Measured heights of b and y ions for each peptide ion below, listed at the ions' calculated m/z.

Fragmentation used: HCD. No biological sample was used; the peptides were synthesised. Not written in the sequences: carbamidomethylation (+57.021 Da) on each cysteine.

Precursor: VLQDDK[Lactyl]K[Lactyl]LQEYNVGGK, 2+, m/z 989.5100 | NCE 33
147.1128 / 20 [y1]
204.1343 / 20 [y2]
213.1598 / 24 [b2]
261.1557 / 100 [y3]
341.2183 / 10 [b3]
360.2242 / 35 [y4]
456.2453 / 5 [b4]
474.2671 / 51 [y5]
571.2722 / 6 [b5]
637.3304 / 53 [y6]
671.3484 / 3 [b10^2]
766.3730 / 49 [y7]
771.3883 / 12 [b6]
894.4316 / 46 [y8]
1007.5156 / 70 [y9]
1084.5885 / 6 [b8]
1207.6317 / 49 [y10]
1341.6897 / 4 [b10]
1407.7478 / 15 [y11]
1522.7748 / 12 [y12]
1637.8018 / 15 [y13]

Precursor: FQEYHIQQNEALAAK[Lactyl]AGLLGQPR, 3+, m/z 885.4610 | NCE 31
175.1190 / 100 [y1]
272.1717 / 45 [y2]
276.1343 / 5 [b2]
400.2303 / 16 [y3]
405.1768 / 2 [b3]
457.2518 / 43 [y4]
506.3009 / 1 [y9^2]
570.3358 / 13 [y5]
659.2966 / 9 [b10^2]
694.8151 / 30 [b11^2]
740.4413 / 61 [y7]
786.8757 / 3 [b13^2]
811.4785 / 37 [y8]
818.3832 / 1 [b6]
922.4523 / 1 [b15^2]
946.4418 / 6 [b7]
1011.5945 / 9 [y9]
1074.5004 / 1 [b8]
1082.6317 / 14 [y10]
1099.5657 / 2 [b19^2]
1153.6688 / 5 [y11]
1388.6229 / 16 [b11]
1501.7070 / 4 [b12]
1572.7441 / 4 [b13]
1643.7812 / 3 [b14]

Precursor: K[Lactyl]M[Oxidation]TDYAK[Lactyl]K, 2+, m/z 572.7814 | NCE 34
147.1128 / 49 [y1]
347.2289 / 53 [y2]
348.1588 / 33 [b2]
418.2660 / 27 [y3]
449.2065 / 6 [b3]
564.2334 / 10 [b4]
581.3293 / 31 [y4]
696.3563 / 21 [y5]
727.2967 / 5 [b5]
797.4039 / 100 [y6]
798.3339 / 8 [b6]
944.4393 / 30 [y7]

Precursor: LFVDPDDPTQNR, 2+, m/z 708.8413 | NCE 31
175.1190 / 49 [y1]
261.1598 / 100 [b2]
289.1619 / 15 [y2]
423.1910 / 2 [y7^2]
471.7174 / 35 [y8^2]
475.2551 / 21 [b4]
529.2309 / 6 [y9^2]
615.3209 / 96 [y5]
652.2993 / 2 [y11^2]
687.3348 / 5 [b6]
730.3478 / 34 [y6]
845.3748 / 9 [y7]
899.4146 / 8 [b8]
942.4276 / 87 [y8]
1057.4545 / 21 [y9]
1156.5229 / 18 [y10]

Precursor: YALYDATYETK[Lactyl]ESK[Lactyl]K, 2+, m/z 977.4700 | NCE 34
147.1128 / 17 [y1]
235.1077 / 100 [b2]
347.2289 / 19 [y2]
348.1918 / 27 [b3]
434.2609 / 20 [y3]
563.3035 / 16 [y4]
763.4196 / 22 [y5]
864.4673 / 30 [y6]
993.5099 / 31 [y7]
1156.5732 / 34 [y8]
1257.6208 / 44 [y9]
1328.6580 / 27 [y10]
1443.6849 / 37 [y11]
1606.7483 / 12 [y12]

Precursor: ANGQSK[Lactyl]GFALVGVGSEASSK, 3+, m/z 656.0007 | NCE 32
147.1128 / 19 [y1]
186.0873 / 15 [b2]
234.1448 / 10 [y2]
243.1088 / 1 [b3]
261.1319 / 1 [y5^2]
321.1768 / 19 [y3]
329.6614 / 1 [b6^2]
371.1674 / 7 [b4]
382.6929 / 6 [y8^2]
392.2140 / 19 [y4]
431.7063 / 3 [b8^2]
458.1994 / 5 [b5]
460.7378 / 1 [y10^2]
467.2249 / 10 [b9^2]
517.2798 / 6 [y11^2]
521.2566 / 6 [y5]
601.8118 / 1 [b12^2]
608.2886 / 23 [y6]
665.3101 / 74 [y7]
715.3369 / 2 [b7]
764.3785 / 20 [y8]
821.4000 / 100 [y9]
823.4127 / 8 [b17^2]
862.4053 / 13 [b8]
920.4683 / 30 [y10]
933.4424 / 34 [b9]
1033.5524 / 5 [y11]
1046.5265 / 16 [b10]
1104.5895 / 1 [y12]
1145.5950 / 1 [b11]
1202.6165 / 4 [b12]

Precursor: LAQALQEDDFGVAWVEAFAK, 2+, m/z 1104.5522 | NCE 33
147.1128 / 33 [y1]
185.1284 / 69 [b2]
218.1499 / 26 [y2]
313.1870 / 100 [b3]
365.2183 / 24 [y3]
384.2242 / 70 [b4]
436.2554 / 40 [y4]
565.2980 / 35 [y5]
625.3668 / 10 [b6]
664.3665 / 34 [y6]
850.4457 / 34 [y7]
921.4828 / 32 [y8]
1077.5728 / 42 [y10]
1224.6411 / 22 [y11]
1339.6681 / 19 [y12]
1454.6951 / 27 [y13]
1583.7377 / 33 [y14]

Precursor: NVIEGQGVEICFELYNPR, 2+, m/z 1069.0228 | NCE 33
175.1190 / 100 [y1]
214.1186 / 66 [b2]
272.1717 / 59 [y2]
327.2027 / 35 [b3]
513.2667 / 23 [b5]
698.3468 / 28 [b7]
841.4037 / 34 [y14^2]
1098.5037 / 50 [y8]
1340.6304 / 77 [y10]
1496.7202 / 35 [y12]
1810.8429 / 31 [y15]

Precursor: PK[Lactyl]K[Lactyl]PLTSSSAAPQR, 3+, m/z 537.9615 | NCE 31
175.1190 / 100 [y1]
200.6188 / 2 [y3^2]
249.6497 / 1 [b3^2]
298.1761 / 10 [b2]
303.1775 / 1 [y2]
354.7182 / 4 [b5^2]
400.2303 / 10 [y3]
402.2039 / 3 [y8^2]
405.2420 / 7 [b6^2]
471.2674 / 8 [y4]
492.2740 / 1 [b8^2]
498.2922 / 15 [b3]
542.3045 / 10 [y5]
595.3450 / 1 [b4]
629.3365 / 8 [y6]
655.3535 / 18 [b12^2]
708.4291 / 7 [b5]
716.3686 / 5 [y7]
803.4006 / 6 [y8]
809.4767 / 2 [b6]
904.4483 / 3 [y9]

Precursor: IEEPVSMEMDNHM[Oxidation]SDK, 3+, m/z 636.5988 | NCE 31
147.1128 / 26 [y1]
243.1339 / 100 [b2]
349.1718 / 10 [y3]
372.1765 / 9 [b3]
374.1581 / 1 [y6^2]
431.6716 / 2 [y7^2]
496.2072 / 10 [y4]
497.1919 / 16 [y8^2]
561.7131 / 1 [y9^2]
627.2334 / 23 [y10^2]
633.2661 / 15 [y5]
655.3297 / 1 [b6]
670.7494 / 21 [y11^2]
720.2836 / 7 [y12^2]
768.8100 / 22 [y13^2]
780.3124 / 1 [b13^2]
786.3702 / 4 [b7]
833.3313 / 10 [y14^2]
862.3359 / 13 [y7]
897.8526 / 1 [y15^2]
915.4128 / 3 [b8]
993.3765 / 13 [y8]
1046.4532 / 2 [b9]
1122.4191 / 10 [y9]
1253.4595 / 6 [y10]
1340.4916 / 17 [y11]

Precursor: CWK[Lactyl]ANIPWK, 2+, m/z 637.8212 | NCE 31
147.1128 / 86 [y1]
333.1921 / 18 [y2]
430.2449 / 100 [y3]
464.7662 / 1 [y7^2]
543.3289 / 6 [y4]
557.8058 / 12 [y8^2]
657.3719 / 14 [y5]
728.4090 / 43 [y6]
732.3134 / 2 [b5]
845.3975 / 1 [b6]
928.5251 / 52 [y7]
1114.6044 / 1 [y8]

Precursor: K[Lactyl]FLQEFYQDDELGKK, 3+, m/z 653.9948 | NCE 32
147.1128 / 100 [y1]
275.2078 / 11 [y2]
332.2292 / 8 [y3]
348.1918 / 19 [b2]
402.7085 / 3 [y7^2]
445.3133 / 29 [y4]
461.2758 / 50 [b3]
466.7378 / 11 [y8^2]
548.2695 / 31 [y9^2]
574.3559 / 11 [y5]
578.7873 / 6 [b8^2]
589.3344 / 62 [b4]
621.8037 / 2 [y10^2]
718.3770 / 49 [b5]
804.4098 / 37 [y7]
865.4454 / 26 [b6]
880.4305 / 29 [y14^2]
932.4683 / 34 [y8]
1028.5088 / 10 [b7]
1095.5317 / 38 [y9]
1242.6001 / 6 [y10]

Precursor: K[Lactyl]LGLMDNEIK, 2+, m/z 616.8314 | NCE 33
147.1128 / 29 [y1]
260.1969 / 3 [y2]
314.2074 / 24 [b2]
371.2289 / 2 [b3]
389.2395 / 2 [y3]
460.2313 / 57 [y8^2]
484.3130 / 2 [b4]
919.4553 / 100 [y8]
973.4659 / 1 [b8]
1086.5499 / 3 [b9]